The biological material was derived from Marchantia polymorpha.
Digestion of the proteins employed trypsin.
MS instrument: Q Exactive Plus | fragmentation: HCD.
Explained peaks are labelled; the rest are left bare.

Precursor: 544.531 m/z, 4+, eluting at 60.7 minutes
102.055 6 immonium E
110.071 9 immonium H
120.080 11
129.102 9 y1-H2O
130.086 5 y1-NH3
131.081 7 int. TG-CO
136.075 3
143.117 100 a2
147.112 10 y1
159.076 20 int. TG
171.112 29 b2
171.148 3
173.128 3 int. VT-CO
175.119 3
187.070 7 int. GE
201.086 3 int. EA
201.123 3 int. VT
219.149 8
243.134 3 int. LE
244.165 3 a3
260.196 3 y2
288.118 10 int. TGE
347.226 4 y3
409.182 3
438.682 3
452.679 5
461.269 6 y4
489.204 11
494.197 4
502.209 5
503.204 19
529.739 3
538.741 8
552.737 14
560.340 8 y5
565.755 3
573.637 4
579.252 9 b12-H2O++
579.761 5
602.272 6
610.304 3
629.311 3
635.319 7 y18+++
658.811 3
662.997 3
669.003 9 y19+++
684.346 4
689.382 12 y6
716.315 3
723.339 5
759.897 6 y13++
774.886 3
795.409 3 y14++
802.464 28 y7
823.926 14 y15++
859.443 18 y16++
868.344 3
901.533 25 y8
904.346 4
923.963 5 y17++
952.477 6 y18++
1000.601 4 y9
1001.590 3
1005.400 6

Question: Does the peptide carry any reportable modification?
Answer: The answer is no.

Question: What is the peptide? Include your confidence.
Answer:
- AVTGEAGAHEDHVVLEVNSLK (very strong, 99%)